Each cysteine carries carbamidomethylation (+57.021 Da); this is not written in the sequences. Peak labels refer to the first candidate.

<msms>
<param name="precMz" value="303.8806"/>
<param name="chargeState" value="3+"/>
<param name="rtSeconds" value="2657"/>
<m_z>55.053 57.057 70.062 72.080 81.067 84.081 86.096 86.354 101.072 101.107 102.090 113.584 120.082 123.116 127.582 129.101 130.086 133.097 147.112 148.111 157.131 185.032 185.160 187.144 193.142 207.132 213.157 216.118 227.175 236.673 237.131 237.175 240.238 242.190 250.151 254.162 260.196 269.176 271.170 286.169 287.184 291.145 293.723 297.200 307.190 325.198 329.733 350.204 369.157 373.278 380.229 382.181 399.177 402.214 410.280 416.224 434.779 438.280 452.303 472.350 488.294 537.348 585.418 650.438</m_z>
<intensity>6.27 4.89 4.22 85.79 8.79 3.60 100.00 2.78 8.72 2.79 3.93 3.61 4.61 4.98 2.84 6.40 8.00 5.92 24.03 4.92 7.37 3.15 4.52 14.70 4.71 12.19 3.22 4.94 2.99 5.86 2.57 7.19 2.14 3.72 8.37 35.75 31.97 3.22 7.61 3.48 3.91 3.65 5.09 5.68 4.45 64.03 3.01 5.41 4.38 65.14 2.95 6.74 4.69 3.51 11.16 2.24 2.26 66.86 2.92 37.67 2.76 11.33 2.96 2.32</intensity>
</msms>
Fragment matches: 147.112 [y1 +K], 260.196 [y2 +L], 373.278 [y3 +L], 187.144 [y3 2+], 472.350 [y4 +V], 254.162 [b2 +RP], 127.582 [b2 2+], 325.198 [b3 +A], 438.280 [b4 +L], 537.348 [b5 +V], 269.176 [b5 2+], 650.438 [b6 +L], 129.101 [y1-H2O], 130.086 [y1-NH3], 237.131 [b2-NH3], 307.190 [b3-H2O], 297.200 [a3], 213.157 [internal-LV], 227.175 [internal-LL], 70.062 [immonium P], 72.080 [immonium V], 84.081 [immonium K-NH3], 86.096 [immonium L/I], 101.107 [immonium K]
Sequence: RPALVLLK (confident)
Modified residues: none
Monoisotopic mass: 908.6171 Da
Mass error: +3.1 ppm
Backbone bonds with an ion: 6 of 7
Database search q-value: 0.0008
Protein: Protein disulfide-isomerase (L484_007658, W9RV77)
Residues whose order the peaks leave open: R1-P2

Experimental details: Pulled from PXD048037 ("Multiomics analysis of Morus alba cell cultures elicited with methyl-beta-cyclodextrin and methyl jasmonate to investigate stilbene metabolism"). Sample origin: Morus alba. Experimental condition: material: suspension culture cells; extract: total protein, phenol extraction, tryptic digest; time: 24 h. The protease here was trypsin. Fragmentation: CID; instrument: 6550 iFunnel Q-TOF LC/MS.